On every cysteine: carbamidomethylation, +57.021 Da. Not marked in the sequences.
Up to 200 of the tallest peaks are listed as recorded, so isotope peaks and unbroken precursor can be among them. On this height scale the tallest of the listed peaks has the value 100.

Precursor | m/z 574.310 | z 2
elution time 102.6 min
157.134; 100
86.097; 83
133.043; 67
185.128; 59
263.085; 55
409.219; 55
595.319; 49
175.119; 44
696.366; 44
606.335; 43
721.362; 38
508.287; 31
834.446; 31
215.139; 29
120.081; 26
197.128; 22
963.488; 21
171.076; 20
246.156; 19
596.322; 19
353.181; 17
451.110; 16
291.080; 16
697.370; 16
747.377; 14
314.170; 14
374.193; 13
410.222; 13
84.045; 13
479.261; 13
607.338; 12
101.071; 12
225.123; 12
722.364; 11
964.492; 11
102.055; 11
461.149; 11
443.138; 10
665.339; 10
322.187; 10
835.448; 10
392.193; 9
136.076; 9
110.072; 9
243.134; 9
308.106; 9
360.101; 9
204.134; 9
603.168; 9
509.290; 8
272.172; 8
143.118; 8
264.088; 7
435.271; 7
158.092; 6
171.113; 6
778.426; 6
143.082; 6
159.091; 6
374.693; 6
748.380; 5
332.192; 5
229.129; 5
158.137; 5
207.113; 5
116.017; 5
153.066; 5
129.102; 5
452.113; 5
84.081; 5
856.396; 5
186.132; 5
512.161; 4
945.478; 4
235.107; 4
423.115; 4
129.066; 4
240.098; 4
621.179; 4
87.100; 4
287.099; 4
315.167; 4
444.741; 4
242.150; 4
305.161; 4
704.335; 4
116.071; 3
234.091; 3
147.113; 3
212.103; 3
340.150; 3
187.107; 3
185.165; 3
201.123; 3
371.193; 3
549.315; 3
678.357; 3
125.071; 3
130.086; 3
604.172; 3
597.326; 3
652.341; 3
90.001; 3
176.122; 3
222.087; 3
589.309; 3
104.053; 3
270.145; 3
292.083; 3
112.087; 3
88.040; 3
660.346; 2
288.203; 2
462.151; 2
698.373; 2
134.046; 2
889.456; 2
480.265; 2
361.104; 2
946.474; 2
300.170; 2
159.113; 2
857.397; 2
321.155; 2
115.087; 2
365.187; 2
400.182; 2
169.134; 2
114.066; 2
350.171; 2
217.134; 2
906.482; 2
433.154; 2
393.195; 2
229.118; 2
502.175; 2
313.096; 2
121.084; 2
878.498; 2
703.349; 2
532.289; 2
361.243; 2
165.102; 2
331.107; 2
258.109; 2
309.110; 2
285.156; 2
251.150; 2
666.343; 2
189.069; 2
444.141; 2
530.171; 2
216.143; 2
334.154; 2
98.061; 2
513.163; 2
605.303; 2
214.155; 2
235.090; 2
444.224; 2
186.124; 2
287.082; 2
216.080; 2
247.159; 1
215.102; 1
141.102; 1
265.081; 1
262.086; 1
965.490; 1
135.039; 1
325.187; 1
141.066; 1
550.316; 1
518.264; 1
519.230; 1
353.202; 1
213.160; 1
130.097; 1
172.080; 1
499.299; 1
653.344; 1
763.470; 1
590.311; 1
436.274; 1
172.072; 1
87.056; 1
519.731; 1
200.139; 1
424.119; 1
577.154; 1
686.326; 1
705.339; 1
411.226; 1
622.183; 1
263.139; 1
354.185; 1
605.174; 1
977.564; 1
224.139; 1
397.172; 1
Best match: ALELDGNLFR, 99%
Formula: C51H82N14O16; Matched intensity: 42%; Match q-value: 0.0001; Protein's organism: Dicentrarchus labrax
Fragment annotation: 84.045: E-H2O immonium, 86.097: L/I immonium, 87.056: N immonium, 87.100: L/I immonium iso1, 88.040: D immonium, 102.055: E immonium, 112.087: R-NH3 immonium, 120.081: F immonium, 121.084: F immonium iso1, 157.134: a2, 158.092: y1-NH3, 158.137: a2 iso1, 172.072: internal GN, 175.119: y1, 176.122: y1 iso1, 185.128: b2, 186.132: b2 iso1, 201.123: internal LD-CO, 215.139: internal LE-CO, 216.143: internal LE-CO iso1, 225.123: internal LE-H2O, 229.118: internal LD, 243.134: internal LE, 285.156: internal GNL, 287.099: internal DGN, 305.161: y2-NH3, 314.170: b3, 322.187: y2, 400.182: internal LDGN, 435.271: y3, 436.274: y3 iso1, 532.289: y4-NH3, 549.315: y4, 550.316: y4 iso1, 589.309: y5-NH3, 590.311: y5-NH3 iso1, 606.335: y5, 607.338: y5 iso1, 703.349: y6-H2O, 704.335: y6-NH3, 705.339: y6-NH3 iso1, 721.362: y6, 722.364: y6 iso1, 834.446: y7, 835.448: y7 iso1, 945.478: y8-H2O, 946.474: y8-H2O iso1, 963.488: y8, 964.492: y8 iso1, 965.490: y8 iso2

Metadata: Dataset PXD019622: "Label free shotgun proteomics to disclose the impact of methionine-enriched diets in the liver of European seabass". The analysed material came from Dicentrarchus labrax. Recorded for this sample: material: liver; time: 85 days of feeding. Proteolytic enzyme: trypsin. Mass spectrometer: Q Exactive.